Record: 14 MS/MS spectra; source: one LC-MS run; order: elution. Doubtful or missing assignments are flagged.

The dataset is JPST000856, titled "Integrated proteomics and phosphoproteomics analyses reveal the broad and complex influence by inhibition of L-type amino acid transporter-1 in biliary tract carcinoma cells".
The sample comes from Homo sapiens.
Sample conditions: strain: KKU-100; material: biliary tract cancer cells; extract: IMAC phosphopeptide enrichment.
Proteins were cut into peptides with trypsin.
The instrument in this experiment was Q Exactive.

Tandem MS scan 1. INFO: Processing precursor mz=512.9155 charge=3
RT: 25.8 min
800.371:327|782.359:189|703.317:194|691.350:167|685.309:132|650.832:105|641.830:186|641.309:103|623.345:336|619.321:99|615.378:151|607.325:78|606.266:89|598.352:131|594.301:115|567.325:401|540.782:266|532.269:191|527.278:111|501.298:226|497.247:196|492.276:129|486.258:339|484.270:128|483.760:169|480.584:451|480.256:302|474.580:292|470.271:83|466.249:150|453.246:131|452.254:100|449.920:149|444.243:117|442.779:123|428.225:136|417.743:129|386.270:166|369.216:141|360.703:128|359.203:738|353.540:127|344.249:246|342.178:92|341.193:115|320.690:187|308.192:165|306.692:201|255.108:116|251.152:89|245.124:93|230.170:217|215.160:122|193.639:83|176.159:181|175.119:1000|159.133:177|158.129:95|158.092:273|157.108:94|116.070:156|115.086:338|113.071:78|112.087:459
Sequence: (+229.16)-RDRPPC(+57.02)S(+79.97)PSR (prob. 99%)
PTMs: a TMT 6/10/11-plex tag on the N-terminus, carbamidomethylation on C6 and phosphorylation on S7
Bonds covered: 4 of 9
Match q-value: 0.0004
Source protein: Polypyrimidine tract-binding protein 3 (PTBP3, O95758)
Protein positions: 50-59
Peak labels:
immonium R-17 112.09
y1-18 157.11
y1-17 158.09
y1 175.12
b1(2+) 193.64
cleaved tag 230.17
y2-17 245.12
b2(2+) 251.15
b3-17(2+) 320.69
y3-18 341.19
y3-17 342.18
y3 359.20
b4-17(2+) 369.22
b1 386.27
b5-17(2+) 417.74
y4-98 428.23
precursor-98(3+) 480.26
b2-17 484.27
b2 501.30
b7-98(2+) 540.78
y6-98 685.31
y7-98 782.36

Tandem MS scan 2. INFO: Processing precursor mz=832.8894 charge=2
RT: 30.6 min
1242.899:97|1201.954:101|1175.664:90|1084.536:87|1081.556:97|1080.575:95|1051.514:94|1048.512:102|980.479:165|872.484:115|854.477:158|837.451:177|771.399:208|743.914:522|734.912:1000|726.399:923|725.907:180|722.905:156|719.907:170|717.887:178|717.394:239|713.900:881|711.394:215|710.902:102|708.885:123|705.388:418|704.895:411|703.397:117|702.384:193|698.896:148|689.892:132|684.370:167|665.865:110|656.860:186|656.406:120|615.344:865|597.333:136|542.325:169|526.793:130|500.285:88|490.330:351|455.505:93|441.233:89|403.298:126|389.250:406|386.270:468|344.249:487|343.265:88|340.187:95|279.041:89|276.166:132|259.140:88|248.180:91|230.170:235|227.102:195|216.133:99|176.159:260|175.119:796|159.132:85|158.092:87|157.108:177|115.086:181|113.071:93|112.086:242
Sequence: (+229.16)-RSS(+79.97)RSS(+79.97)PELTR (prob. 50%); (+229.16)-RS(+79.97)SRSS(+79.97)PELTR (prob. 15%); (+229.16)-RSS(+79.97)RS(+79.97)SPELTR (prob. 15%); (+229.16)-RSSRS(+79.97)S(+79.97)PELTR (prob. 10%)
Source protein: Serine/arginine repetitive matrix protein 2 (SRRM2, Q9UQ35)
Protein positions: 1689-1699
Peak labels (top candidate):
immonium R-17 112.09
y1-18 157.11
y1-17 158.09
y1 175.12
cleaved tag 230.17
y2-17 259.14
y2 276.17
internal PEL 340.19
b1 386.27
y3 389.25
internal PELT 441.23
y4-18 500.29
b3-98 542.33
y5-18 597.33
y5 615.34
y6-98 684.37
y7-98 771.40

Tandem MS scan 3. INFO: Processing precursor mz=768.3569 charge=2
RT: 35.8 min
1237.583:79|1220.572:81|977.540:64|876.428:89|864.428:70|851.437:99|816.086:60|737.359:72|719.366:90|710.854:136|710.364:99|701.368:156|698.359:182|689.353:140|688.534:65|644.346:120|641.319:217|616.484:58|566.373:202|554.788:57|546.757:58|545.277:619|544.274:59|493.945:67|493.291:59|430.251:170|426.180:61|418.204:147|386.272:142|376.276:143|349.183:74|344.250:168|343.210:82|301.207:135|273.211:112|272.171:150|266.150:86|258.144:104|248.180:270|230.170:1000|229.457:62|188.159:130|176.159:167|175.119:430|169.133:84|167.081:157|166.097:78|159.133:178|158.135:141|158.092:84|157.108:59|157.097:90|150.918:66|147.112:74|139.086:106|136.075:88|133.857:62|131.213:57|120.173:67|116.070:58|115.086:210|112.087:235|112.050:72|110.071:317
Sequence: (+229.16)-AEDVGYRS(+79.97)SSR (prob. 80%); (+229.16)-AEDVGYRSSS(+79.97)R (prob. 15%)
Source protein: U3 small nucleolar RNA-associated protein 14 homolog A (UTP14A, Q9BVJ6)
Protein positions: 734-744
Peak labels (top candidate):
immonium R-17 112.09
immonium Y 136.08
y1-18 157.11
y1-17 158.09
y1 175.12
cleaved tag 230.17
a1 273.21
b1 301.21
y3 349.18
y4-98 418.20
b2 430.25
b3 545.28
b4 644.35
b5 701.37
precursor-98(2+) 719.37
b6 864.43

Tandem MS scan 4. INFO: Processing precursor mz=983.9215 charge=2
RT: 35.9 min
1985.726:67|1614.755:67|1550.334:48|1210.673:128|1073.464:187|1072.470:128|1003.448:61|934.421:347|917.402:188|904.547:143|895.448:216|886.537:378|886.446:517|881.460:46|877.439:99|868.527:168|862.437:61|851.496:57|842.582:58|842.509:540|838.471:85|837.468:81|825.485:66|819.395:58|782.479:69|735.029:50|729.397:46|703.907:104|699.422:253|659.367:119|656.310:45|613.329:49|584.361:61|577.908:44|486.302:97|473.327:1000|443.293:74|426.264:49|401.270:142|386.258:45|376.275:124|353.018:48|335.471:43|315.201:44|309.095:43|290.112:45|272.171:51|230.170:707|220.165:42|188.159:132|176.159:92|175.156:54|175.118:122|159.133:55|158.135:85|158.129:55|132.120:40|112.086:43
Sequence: (+229.16)-GRSEC(+57.02)DS(+79.97)S(+79.97)PEPK(+229.16) (prob. 99%)
PTMs: a TMT 6/10/11-plex tag on the N-terminus, carbamidomethylation on C5, phosphorylation on S7, phosphorylation on S8 and a TMT 6/10/11-plex tag on K12
Bonds covered: 7 of 11
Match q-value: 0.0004
Source protein: Serine/arginine repetitive matrix protein 2 (SRRM2, Q9UQ35)
Protein positions: 1476-1487
Peak labels:
immonium R-17 112.09
cleaved tag 230.17
y1 376.28
b2-17 426.26
b2 443.29
y2 473.33
y3-18 584.36
b4 659.37
y4 699.42
b5 819.40
b6-17 917.40
b6 934.42
b7-98 1003.45

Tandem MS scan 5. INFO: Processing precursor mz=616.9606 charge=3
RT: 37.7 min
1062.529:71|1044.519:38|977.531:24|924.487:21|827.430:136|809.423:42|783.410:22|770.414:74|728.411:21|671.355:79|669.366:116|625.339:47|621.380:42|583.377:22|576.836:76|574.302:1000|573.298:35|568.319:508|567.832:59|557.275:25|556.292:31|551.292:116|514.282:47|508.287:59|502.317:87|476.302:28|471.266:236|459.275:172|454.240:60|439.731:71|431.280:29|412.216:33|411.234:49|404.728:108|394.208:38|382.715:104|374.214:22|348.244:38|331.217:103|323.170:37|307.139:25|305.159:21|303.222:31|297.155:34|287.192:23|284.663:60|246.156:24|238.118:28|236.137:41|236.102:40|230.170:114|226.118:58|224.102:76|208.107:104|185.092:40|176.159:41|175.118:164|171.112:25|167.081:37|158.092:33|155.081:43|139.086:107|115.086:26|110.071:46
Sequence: (+229.16)-TQDPSS(+79.97)PGTTPPQAR (prob. 85%); (+229.16)-TQDPS(+79.97)SPGTTPPQAR (prob. 15%)
PTMs: a TMT 6/10/11-plex tag on the N-terminus and phosphorylation on S6
Bonds covered: 13 of 14
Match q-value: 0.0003
Source protein: Chromatin assembly factor 1 subunit B (CHAF1B, Q13112)
Protein positions: 424-438
Peak labels (top candidate):
internal PG 155.08
y1-17 158.09
internal PS-18 167.08
y1 175.12
internal PS 185.09
internal PQ 226.12
cleaved tag 230.17
y4(2+) 236.14
y2 246.16
y5(2+) 284.66
internal PQA 297.16
a1 303.22
internal PPQ 323.17
b1 331.22
y3 374.21
internal PPQA 394.21
a2 431.28
y4-17 454.24
b2 459.28
y4 471.27
y5-17 551.29
b3-18 556.29
b3-17 557.28
y5 568.32
b3 574.30
y6 669.37
b4 671.36
y7 770.41
y8-18 809.42
y8 827.43
y9 924.49

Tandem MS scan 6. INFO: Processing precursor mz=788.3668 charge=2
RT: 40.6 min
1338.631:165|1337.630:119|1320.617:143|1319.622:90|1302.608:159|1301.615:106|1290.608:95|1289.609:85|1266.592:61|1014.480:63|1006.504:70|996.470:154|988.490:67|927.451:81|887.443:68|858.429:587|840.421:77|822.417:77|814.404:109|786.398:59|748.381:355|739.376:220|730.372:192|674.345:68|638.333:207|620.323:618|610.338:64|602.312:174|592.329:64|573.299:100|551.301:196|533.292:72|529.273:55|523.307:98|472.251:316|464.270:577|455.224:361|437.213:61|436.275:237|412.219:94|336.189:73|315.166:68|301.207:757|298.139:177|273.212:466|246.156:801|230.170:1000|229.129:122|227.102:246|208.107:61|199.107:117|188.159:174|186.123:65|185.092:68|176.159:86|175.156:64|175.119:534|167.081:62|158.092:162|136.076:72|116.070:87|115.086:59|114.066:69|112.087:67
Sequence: (+229.16)-AYSS(+79.97)PSTTPEAR (prob. 85%); (+229.16)-AYSSPS(+79.97)TTPEAR (prob. 10%)
PTMs: a TMT 6/10/11-plex tag on the N-terminus and phosphorylation on S4
Bonds covered: 9 of 11
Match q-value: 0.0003
Source protein: Protein Smaug homolog 1 (SAMD4A, Q9UPU9)
Protein positions: 417-428
Peak labels (top candidate):
immonium R-17 112.09
immonium Y 136.08
y1-17 158.09
internal PS-18 167.08
y1 175.12
internal PS 185.09
internal TP 199.11
internal PE 227.10
y2-17 229.13
cleaved tag 230.17
y2 246.16
a1 273.21
internal PEA 298.14
b1 301.21
a2 436.28
y4-17 455.22
b2 464.27
y4 472.25
a3 523.31
b3-18 533.29
b3 551.30
y5 573.30
b4-98 620.32
y6 674.35
precursor-98(2+) 739.38
y8-18 840.42
y8 858.43
y9-98 927.45
b8-98 1006.50
y10-98 1014.48

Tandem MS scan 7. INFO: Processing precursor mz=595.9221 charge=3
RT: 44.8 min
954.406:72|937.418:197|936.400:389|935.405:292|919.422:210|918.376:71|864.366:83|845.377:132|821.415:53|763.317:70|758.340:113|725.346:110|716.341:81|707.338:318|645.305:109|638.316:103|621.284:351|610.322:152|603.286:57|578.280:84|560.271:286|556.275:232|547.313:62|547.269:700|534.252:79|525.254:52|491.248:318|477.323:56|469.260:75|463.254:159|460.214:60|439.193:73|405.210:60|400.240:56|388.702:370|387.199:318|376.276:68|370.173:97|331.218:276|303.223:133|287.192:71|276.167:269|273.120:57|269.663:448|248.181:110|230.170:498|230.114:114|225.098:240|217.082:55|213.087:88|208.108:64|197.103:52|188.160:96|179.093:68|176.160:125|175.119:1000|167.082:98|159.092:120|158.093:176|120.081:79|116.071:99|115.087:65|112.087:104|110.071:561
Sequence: (+229.16)-TC(+57.02)S(+79.97)PWSHSEETR (prob. 85%); (+229.16)-TC(+57.02)SPWS(+79.97)HSEETR (prob. 15%)
PTMs: a TMT 6/10/11-plex tag on the N-terminus, carbamidomethylation on C2 and phosphorylation on S3
Bonds covered: 9 of 11
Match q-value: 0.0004
Source protein: Uncharacterized protein KIAA0232 (KIAA0232, Q92628)
Protein positions: 710-721
Peak labels (top candidate):
immonium H 110.07
immonium R-17 112.09
y1-17 158.09
immonium W 159.09
y1 175.12
cleaved tag 230.17
y2 276.17
a1 303.22
b1 331.22
y3-18 387.20
y3 405.21
a2 463.25
b2 491.25
y4 534.25
b3-98 560.27
y5 621.28
y6 758.34
y7 845.38

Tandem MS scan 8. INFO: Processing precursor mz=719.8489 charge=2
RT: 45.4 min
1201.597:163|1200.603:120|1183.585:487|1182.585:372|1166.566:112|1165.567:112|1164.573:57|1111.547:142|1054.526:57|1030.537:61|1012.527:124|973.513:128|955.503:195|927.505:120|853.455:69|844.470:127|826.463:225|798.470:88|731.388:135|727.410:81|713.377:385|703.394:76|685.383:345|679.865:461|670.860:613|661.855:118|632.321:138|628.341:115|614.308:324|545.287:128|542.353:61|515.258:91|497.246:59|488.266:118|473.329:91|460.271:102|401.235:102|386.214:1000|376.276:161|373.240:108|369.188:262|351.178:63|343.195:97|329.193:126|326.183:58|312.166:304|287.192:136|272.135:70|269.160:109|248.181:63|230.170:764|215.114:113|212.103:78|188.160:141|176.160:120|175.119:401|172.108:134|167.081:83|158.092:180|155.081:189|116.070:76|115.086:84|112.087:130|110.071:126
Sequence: (+229.16)-GNSGS(+79.97)VLEGPGR (prob. 99%)
PTMs: a TMT 6/10/11-plex tag on the N-terminus and phosphorylation on S5
Bonds covered: 10 of 11
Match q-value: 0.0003
Source protein: Homeodomain-interacting protein kinase 1 (HIPK1, Q86Z02)
Protein positions: 963-974
Peak labels:
immonium R-17 112.09
internal GP 155.08
y1-17 158.09
y1 175.12
internal GPG 212.10
y2-17 215.11
cleaved tag 230.17
b1 287.19
y3-17 312.17
y3 329.19
y4-17 369.19
a2 373.24
y4 386.21
b2 401.24
a3 460.27
b3 488.27
y5-18 497.25
y5 515.26
b4 545.29
b5-98 614.31
y6 628.34
precursor-98(2+) 670.86
b6-98 713.38
y7 727.41
b7-98 826.46
y9-98 853.46
b8-98 955.50
b9-98 1012.53
y11-98 1054.53

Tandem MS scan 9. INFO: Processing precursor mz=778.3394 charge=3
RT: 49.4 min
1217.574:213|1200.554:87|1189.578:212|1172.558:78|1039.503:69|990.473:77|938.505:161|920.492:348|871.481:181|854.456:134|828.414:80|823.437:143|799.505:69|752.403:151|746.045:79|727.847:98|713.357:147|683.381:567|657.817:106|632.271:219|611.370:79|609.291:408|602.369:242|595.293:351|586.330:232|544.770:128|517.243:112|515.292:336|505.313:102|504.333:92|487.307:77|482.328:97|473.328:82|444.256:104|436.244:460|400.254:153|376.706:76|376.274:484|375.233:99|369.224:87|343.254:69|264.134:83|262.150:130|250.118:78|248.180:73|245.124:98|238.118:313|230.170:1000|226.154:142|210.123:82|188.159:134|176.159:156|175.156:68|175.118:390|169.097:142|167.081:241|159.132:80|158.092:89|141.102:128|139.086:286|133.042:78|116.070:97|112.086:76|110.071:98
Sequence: (+229.16)-LREQDC(+57.02)GEPAS(+79.97)PAAS(+79.97)ISR (prob. 90%)
PTMs: a TMT 6/10/11-plex tag on the N-terminus, carbamidomethylation on C6, phosphorylation on S11 and phosphorylation on S15
Bonds covered: 8 of 17
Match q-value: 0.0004
Source protein: Frizzled-6 (FZD6, O60353)
Protein positions: 610-627
Peak labels:
immonium R-17 112.09
immonium C(cam) 133.04
y1-17 158.09
y1 175.12
cleaved tag 230.17
y2-17 245.12
y2 262.15
b1 343.25
y3 375.23
b5(2+) 436.24
y4-98 444.26
b2-17 482.33
y5-98 515.29
b7(2+) 544.77
y6-98 586.33
b8(2+) 609.29
b3-17 611.37
b9(2+) 657.82
y7-98 683.38
b11-98(2+) 727.85
b5-17 854.46
b5 871.48
a8 1189.58
b8-17 1200.55
b8 1217.57

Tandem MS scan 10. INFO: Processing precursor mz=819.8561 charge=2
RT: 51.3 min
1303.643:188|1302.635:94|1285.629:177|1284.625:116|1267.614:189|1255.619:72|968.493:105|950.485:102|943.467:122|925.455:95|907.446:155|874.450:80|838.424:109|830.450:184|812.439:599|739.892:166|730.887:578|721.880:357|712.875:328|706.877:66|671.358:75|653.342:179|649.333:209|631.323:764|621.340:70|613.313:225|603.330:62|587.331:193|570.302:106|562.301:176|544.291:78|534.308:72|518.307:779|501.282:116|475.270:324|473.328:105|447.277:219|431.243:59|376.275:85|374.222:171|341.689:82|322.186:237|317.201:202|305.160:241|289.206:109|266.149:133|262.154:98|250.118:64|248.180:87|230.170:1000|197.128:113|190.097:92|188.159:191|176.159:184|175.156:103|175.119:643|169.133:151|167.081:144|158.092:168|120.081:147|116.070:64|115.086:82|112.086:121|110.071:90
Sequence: (+229.16)-SGTSS(+79.97)PQS(+79.97)PVFR (prob. 90%)
PTMs: a TMT 6/10/11-plex tag on the N-terminus, phosphorylation on S5 and phosphorylation on S8
Bonds covered: 7 of 11
Source protein: Actin filament-associated protein 1 (AFAP1, Q8N556)
Protein positions: 661-672
Peak labels:
immonium R-17 112.09
immonium F 120.08
y1-17 158.09
internal PV-28 169.13
y1 175.12
internal PV 197.13
cleaved tag 230.17
a1 289.21
y2-17 305.16
b1 317.20
y2 322.19
b2 374.22
a3 447.28
b3 475.27
y4-17 501.28
y4 518.31
a4 534.31
b4-18 544.29
b4 562.30
y5-98 587.33
b5-98 631.32
y7-98 812.44

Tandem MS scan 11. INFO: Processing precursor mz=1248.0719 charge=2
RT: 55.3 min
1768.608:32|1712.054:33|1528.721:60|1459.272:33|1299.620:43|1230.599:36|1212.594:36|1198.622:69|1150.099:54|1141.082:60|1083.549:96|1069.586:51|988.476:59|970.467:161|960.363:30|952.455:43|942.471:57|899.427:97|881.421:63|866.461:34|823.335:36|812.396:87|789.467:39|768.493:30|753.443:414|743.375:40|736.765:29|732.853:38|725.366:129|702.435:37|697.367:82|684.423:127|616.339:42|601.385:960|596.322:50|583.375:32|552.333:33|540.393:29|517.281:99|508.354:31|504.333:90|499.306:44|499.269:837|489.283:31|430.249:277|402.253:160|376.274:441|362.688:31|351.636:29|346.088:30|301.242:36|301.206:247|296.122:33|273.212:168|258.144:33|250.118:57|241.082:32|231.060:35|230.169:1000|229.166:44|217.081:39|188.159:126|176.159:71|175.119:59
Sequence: (+229.16)-AESPESSAIES(+79.97)T(+79.97)QSTPQK(+229.16) (prob. 20%); (+229.16)-AESPESSAIES(+79.97)TQST(+79.97)PQK(+229.16) (prob. 20%); (+229.16)-AES(+79.97)PESSAIESTQST(+79.97)PQK(+229.16) (prob. 10%); (+229.16)-AES(+79.97)PESSAIEST(+79.97)QSTPQK(+229.16) (prob. 10%)
Peak labels (top candidate):
internal ES 217.08
cleaved tag 230.17
a1 273.21
b1 301.21
y1 376.27
a2 402.25
b2 430.25
a3 489.28
b3-18 499.27
y2 504.33
b3 517.28
y3-18 583.38
b4-18 596.32
y3 601.39
y4-18 684.42
y4 702.44
b5-18 725.37
b5 743.38
y5 789.47
b6-18 812.40
b7-18 899.43
b8-18 970.47
b8 988.48
b9-18 1083.55
b10-18 1212.59
b10 1230.60
b11-98 1299.62

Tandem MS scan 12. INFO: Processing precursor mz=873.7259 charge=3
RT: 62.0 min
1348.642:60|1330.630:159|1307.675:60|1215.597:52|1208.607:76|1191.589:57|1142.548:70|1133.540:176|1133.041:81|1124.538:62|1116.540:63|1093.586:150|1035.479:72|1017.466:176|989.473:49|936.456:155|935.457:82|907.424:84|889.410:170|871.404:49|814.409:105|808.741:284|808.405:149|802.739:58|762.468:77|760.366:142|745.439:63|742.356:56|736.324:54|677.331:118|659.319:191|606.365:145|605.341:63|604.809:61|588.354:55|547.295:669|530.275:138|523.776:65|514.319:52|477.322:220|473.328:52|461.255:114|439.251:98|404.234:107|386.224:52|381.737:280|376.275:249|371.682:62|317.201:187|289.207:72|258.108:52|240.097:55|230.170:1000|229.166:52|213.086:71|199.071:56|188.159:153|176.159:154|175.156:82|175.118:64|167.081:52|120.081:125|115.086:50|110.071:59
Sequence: (+229.16)-SSGSET(+79.97)EQVVDFS(+79.97)DRETK(+229.16) (prob. 85%); (+229.16)-SSGS(+79.97)ETEQVVDFS(+79.97)DRETK(+229.16) (prob. 15%)
PTMs: a TMT 6/10/11-plex tag on the N-terminus, phosphorylation on T6, phosphorylation on S13 and a TMT 6/10/11-plex tag on K18
Bonds covered: 9 of 17
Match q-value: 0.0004
Source protein: Histone acetyltransferase KAT7 (KAT7, O95251)
Protein positions: 99-116
Peak labels (top candidate):
immonium F 120.08
cleaved tag 230.17
internal EQ-18 240.10
internal EQ 258.11
a1 289.21
b1 317.20
y1 376.28
y4(2+) 381.74
b2-18 386.22
b2 404.23
y5(2+) 439.25
b3 461.26
y2 477.32
b4-18 530.28
y7-98(2+) 547.30
y3-18 588.35
y8-98(2+) 604.81
y3 606.37
b5-18 659.32
b5 677.33
y4-17 745.44
b6-98 760.37
y4 762.47
b7-98 889.41
b8-98 1017.47
y7-98 1093.59
b9-98 1116.54
y8-98 1208.61
b10-98 1215.60
y9-98 1307.68
b11-98 1330.63

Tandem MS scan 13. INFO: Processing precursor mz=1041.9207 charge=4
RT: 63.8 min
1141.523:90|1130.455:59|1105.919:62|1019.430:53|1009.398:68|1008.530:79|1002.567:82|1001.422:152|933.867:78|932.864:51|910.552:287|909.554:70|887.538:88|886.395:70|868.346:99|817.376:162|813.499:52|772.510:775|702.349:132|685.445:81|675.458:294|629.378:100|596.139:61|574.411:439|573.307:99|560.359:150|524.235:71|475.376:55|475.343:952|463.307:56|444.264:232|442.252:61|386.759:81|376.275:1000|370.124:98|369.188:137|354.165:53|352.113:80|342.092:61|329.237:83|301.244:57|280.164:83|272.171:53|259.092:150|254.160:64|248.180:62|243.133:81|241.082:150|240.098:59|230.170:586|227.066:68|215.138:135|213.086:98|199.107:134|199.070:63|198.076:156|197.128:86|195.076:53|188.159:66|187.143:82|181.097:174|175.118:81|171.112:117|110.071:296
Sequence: (+229.16)-VDEEDS(+79.97)DEESHHDEM(+15.99)S(+79.97)EQEEELEDDPTVVK(+229.16) (prob. 50%); (+229.16)-VDEEDSDEES(+79.97)HHDEM(+15.99)S(+79.97)EQEEELEDDPTVVK(+229.16) (prob. 45%)
Source protein: Mitochondrial transcription rescue factor 1 (MTRES1, Q9P0P8)
Protein positions: 101-130
Peak labels (top candidate):
immonium H 110.07
internal PT-28 171.11
internal PT-18 181.10
internal PT 199.11
internal DP 213.09
internal EL-28 215.14
cleaved tag 230.17
internal EE-18 241.08
internal EL 243.13
internal EE 259.09
a1 301.24
b1 329.24
y1 376.28
y5(2+) 386.76
b2 444.26
y2 475.34
b3 573.31
y3 574.41
y4 675.46
b4 702.35
y5 772.51
b5 817.38
b13-98(2+) 868.35
b6-98 886.40
y6 887.54
b14-98(2+) 932.86
b7-98 1001.42
y7 1002.57
b8-98 1130.46

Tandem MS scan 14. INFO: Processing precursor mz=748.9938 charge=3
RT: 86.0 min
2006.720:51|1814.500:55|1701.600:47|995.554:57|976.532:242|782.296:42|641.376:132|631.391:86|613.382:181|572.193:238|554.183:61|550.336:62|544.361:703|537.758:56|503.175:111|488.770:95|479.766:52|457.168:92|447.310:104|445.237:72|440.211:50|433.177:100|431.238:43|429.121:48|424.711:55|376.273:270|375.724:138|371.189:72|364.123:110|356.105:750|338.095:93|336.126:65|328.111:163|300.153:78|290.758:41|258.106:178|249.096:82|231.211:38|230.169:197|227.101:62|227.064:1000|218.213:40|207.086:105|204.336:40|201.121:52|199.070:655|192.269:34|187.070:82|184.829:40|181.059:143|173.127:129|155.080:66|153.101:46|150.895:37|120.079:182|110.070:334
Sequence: (+42.01)-S(+79.97)DEFSLADALPEHS(+79.97)PAK(+229.16) (prob. 98%)
PTMs: acetylation on the N-terminus, phosphorylation on S1, phosphorylation on S14 and a TMT 6/10/11-plex tag on K17
Bonds covered: 5 of 16
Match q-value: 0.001
Source protein: MAPK-interacting and spindle-stabilizing protein-like (MAPK1IP1L, Q8NDC0)
Protein positions: 2-18
Peak labels:
immonium H 110.07
immonium F 120.08
internal SL-28 173.13
internal AD 187.07
internal SL 201.12
b2-98 227.06
internal PE 227.10
cleaved tag 230.17
internal ADA 258.11
internal LAD 300.15
b3-98 356.11
internal LADA 371.19
y5-98(2+) 375.72
y1 376.27
y5(2+) 424.71
y2 447.31
y7-98(2+) 488.77
b4-98 503.18
y7(2+) 537.76
y3 544.36
y4-98 613.38
y7-98 976.53
b14 1701.60